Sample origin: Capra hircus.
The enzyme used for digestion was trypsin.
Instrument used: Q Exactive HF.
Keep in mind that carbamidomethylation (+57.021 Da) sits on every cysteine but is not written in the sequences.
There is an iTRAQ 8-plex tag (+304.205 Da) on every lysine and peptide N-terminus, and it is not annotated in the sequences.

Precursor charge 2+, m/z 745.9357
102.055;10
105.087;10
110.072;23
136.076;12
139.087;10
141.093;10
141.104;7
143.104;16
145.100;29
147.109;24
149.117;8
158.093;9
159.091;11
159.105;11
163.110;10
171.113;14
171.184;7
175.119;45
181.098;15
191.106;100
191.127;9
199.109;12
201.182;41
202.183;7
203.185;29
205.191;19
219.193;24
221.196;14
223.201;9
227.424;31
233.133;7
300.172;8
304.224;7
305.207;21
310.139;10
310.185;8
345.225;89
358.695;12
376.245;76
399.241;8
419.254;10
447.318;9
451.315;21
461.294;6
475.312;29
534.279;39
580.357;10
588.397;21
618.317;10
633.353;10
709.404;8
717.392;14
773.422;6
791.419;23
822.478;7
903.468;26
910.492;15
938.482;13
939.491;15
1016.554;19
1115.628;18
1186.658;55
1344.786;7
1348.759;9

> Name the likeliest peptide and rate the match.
{"AVLWVSADGLR": "almost certain, 99%"}

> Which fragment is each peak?
y1-17 at 158.09 | imm. W at 159.09 | y1 at 175.12 | y3 at 345.23 | b1 at 376.25 | internal VLW at 399.24 | a2 at 447.32 | b2 at 475.31 | b3 at 588.40 | y6 at 618.32 | y7 at 717.39 | y8 at 903.47 | y9 at 1016.55 | y10 at 1115.63

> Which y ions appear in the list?
y1, y3, y6, y7, y8, y9 and y10.